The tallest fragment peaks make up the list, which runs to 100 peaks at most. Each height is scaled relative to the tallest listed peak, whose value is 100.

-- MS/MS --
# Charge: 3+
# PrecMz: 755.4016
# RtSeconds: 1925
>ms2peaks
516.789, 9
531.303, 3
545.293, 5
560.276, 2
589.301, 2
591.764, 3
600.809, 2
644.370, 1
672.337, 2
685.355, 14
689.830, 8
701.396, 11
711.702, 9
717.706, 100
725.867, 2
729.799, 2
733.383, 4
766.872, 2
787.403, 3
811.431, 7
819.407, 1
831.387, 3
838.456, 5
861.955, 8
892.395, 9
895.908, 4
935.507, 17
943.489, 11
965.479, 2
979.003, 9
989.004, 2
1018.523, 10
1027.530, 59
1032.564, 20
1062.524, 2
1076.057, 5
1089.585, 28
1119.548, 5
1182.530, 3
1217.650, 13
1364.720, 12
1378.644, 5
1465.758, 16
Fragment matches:
ion	m/z
y5	644.370
y6 +G	701.396
y7 +H	838.456
y8 +P	935.507
y9 +P	1032.564
y9++	516.789
y10 +G	1089.585
y10++	545.293
y11 +Q	1217.650
y12 +F	1364.720
y13 +T	1465.758
y13++	733.383
y14++ +K(fo)	811.431
y15++ +T	861.955
y16++ +Y	943.489
y17++ +A	979.003
y18++ +P	1027.530
y18+++	685.355
y19++ +P	1076.057
y19+++	717.706
y11-NH3++	600.809
y18-H2O++	1018.523
int PAYTK(fo)	589.301
Suggested sequence: IPPAYTK(fo)TFQGPPHGIQVER
Estimated probability: 90%
Elemental formula: C104H158N28O29
Precursor mass error: +3.5 ppm
Share of listed intensity explained: 84%
Neutral mass: 2263.183 Da
Residues the ladder does not order: I16-R20

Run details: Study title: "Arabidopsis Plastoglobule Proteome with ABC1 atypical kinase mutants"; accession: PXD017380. The sample originates from Arabidopsis thaliana. Experimental condition: strain: Col-0; time: 2.5 weeks growth; medium: soil, 16 hour photoperiod. Digest: trypsin. The spectra were recorded on Q Exactive.